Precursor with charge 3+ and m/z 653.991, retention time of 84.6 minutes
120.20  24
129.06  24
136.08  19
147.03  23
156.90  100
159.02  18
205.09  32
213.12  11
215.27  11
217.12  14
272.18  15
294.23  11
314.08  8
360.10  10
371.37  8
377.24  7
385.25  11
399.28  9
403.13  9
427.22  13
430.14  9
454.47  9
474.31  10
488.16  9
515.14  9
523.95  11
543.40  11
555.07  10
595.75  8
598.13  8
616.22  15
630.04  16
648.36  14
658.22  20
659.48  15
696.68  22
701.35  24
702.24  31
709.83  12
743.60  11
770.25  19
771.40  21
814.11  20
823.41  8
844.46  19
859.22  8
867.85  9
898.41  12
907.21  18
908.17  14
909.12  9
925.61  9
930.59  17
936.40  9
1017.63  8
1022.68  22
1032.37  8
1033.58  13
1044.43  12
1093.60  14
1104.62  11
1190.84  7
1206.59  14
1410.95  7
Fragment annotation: 147.03 y1 +K | 294.23 y2 +F | 658.22 y5 +NSY | 771.40 y6 +I | 1022.68 y8 +NH | 1093.60 y9 +A | 1206.59 y10 +L | 770.25 y13++ +FSV | 814.11 y14++ +S | 907.21 y16++ +GE | 205.09 b2 +FG | 129.06 y1-H2O | 377.24 y6-H2O++ | 743.60 b14-H2O++ | 403.13 b4-H2O or y10+++ | 648.36 parent-H2O+++ | 136.08 immonium Y
Peptide: FGESFSVLANHINSYFK
Confidence: very strong, 99%
Could also be: n/a
Mods: none
Calculated mass: 1958.9527 Da
Intensity explained: 31%
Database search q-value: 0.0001
Taxon: Mus musculus
Precursor neutral mass: 1958.951 Da

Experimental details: The analysed material came from Mus musculus. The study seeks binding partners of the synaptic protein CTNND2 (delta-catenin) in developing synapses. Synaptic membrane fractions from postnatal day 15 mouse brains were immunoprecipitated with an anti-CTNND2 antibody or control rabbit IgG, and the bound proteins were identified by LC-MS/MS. Experimental condition: strain: Swiss; material: brain synaptic membrane fraction; time: postnatal day 15. The peptides come from proteins digested with trypsin. Acquisition: HCD on Orbitrap Fusion. The fragment scans are low resolution (about ±0.5 m/z).